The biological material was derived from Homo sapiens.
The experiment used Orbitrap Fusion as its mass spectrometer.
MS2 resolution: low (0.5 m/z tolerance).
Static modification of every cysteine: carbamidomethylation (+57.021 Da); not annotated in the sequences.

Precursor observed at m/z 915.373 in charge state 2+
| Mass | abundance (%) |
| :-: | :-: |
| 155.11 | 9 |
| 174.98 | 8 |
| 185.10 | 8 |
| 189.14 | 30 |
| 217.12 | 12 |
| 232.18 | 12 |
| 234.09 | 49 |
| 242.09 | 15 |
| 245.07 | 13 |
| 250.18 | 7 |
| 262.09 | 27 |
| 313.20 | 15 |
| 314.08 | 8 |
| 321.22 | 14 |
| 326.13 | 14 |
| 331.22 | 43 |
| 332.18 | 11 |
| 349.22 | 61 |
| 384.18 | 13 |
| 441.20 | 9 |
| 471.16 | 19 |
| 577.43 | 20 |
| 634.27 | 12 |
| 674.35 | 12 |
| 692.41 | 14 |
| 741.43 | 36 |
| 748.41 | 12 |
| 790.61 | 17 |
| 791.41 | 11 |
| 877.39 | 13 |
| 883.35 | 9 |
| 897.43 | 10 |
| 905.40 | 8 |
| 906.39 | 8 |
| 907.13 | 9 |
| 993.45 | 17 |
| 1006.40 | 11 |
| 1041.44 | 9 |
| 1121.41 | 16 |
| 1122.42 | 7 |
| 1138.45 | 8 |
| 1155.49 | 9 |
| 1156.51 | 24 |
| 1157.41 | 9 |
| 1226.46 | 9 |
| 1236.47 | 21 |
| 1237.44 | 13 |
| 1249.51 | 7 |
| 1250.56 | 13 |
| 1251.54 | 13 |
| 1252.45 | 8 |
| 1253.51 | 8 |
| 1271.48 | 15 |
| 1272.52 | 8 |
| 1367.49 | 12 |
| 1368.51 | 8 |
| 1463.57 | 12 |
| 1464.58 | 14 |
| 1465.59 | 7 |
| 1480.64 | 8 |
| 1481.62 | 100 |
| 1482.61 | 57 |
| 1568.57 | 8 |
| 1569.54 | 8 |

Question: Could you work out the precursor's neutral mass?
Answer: 1828.731 Da, found by subtracting 1.00728 from the m/z and multiplying the difference by 2.

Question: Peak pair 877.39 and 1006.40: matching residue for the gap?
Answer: For a gap of 129.01, the match is glutamate (E), with residue mass 129.04.

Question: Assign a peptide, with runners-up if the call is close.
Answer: NFSNMDDEENYSAASK(+8.01)
Chance of being right: 99%
Also possible: -

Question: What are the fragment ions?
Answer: y1 155.11, a2 234.09, y2 242.09, b2-17 245.07, b2 262.09, y3 313.20, a3 321.22, b3-18 331.22, b3 349.22, y4 384.18, y5 471.16, y6 634.27, y13^2 741.43, y7 748.41, y8 877.39, parent-18^2 906.39, y9 1006.40, y10 1121.41, y10+i 1122.42, y11 1236.47, y11+i 1237.44, y12 1367.49, y12+i 1368.51, y13-18 1463.57, y13-17 1464.58, y13-17+i 1465.59, y13 1481.62, y13+i 1482.61, y14 1568.57, y14+i 1569.54

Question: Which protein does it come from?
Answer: Centromere/kinetochore protein zw10 homolog (ZW10, O43264), residues 609 to 624.

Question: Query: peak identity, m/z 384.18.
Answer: m/z 384.18: y4, the last 4 residues (AASK), charge 1+.

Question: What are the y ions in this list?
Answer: y1, y2, y3, y4, y5, y6, y7, y8, y9, y10, y11, y12, y13 and y14.